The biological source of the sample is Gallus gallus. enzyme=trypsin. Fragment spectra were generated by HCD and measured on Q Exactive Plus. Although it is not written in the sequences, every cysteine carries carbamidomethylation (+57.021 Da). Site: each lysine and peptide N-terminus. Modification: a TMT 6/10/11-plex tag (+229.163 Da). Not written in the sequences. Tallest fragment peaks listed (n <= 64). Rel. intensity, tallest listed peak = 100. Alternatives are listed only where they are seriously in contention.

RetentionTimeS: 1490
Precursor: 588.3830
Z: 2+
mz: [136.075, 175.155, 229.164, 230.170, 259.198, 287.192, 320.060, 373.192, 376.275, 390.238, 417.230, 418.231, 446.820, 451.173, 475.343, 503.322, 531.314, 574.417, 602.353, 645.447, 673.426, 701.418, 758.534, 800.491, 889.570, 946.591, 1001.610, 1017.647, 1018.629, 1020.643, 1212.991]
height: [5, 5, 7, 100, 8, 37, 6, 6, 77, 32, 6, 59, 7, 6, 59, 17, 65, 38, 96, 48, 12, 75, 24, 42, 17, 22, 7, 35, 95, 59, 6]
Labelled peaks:
376.275,y(1)
475.343,y(2)
574.417,y(3)
645.447,y(4)
758.534,y(5)
889.570,y(6)
287.192,b(1)
418.231,b(2)
531.314,b(3)
602.353,b(4)
701.418,b(5)
800.491,b(6)
259.198,a(1)
390.238,a(2)
503.322,a(3)
673.426,a(5)
230.170,cleaved tag
Sequences that fit:
- GMLAVVK, 0.99
Modifications: only the fixed ones | Monoisotopic mass: 1174.7513 Da | Precursor mass error: +0.1 ppm | Explained intensity: 75% | Bonds covered: 6 of 6